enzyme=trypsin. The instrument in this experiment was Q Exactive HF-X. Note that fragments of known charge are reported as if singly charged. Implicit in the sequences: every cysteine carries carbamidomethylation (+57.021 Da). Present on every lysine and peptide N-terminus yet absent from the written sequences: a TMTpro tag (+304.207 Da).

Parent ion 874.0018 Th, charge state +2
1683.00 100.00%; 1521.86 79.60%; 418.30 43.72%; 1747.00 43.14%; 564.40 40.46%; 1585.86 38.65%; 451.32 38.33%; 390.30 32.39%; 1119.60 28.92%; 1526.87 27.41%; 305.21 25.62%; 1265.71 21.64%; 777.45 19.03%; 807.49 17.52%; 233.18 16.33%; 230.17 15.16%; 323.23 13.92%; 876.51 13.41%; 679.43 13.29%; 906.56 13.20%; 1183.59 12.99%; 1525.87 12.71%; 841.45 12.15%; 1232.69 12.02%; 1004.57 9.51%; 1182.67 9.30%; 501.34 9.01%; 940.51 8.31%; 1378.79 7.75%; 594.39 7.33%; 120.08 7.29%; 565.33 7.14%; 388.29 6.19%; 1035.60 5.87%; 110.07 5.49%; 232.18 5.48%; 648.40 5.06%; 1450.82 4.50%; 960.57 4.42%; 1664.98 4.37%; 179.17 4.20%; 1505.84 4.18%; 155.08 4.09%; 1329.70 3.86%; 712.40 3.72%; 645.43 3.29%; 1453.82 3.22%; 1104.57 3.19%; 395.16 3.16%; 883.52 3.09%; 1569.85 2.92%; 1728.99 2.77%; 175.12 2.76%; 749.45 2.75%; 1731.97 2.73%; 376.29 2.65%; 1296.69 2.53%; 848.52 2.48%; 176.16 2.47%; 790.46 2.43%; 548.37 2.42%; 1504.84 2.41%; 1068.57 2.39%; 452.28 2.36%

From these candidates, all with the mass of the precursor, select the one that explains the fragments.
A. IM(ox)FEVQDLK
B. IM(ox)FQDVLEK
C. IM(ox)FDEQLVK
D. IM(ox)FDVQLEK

A, IM(ox)FEVQDLK. How many b and y ions does each candidate match? 16 for A, 8 for B, 8 for C and 8 for D.

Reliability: confident
Fragment assignments: 451.32 -> y1, 564.40 -> y2, 679.43 -> y3, 807.49 -> y4, 906.56 -> y5, 1035.60 -> y6, 1182.67 -> y7, 1329.70 -> y8, 418.30 -> b1, 565.33 -> b2, 712.40 -> b3, 841.45 -> b4, 940.51 -> b5, 1068.57 -> b6, 1183.59 -> b7, 1296.69 -> b8, 790.46 -> y4-NH3, 1265.71 -> y8-CH4SO, 501.34 -> b2-CH4SO, 648.40 -> b3-CH4SO, 777.45 -> b4-CH4SO, 876.51 -> b5-CH4SO, 1004.57 -> b6-CH4SO, 1119.60 -> b7-CH4SO, 1232.69 -> b8-CH4SO, 390.30 -> a1, 1747.00 -> precursor, 120.08 -> imm. F, 305.21 -> whole tag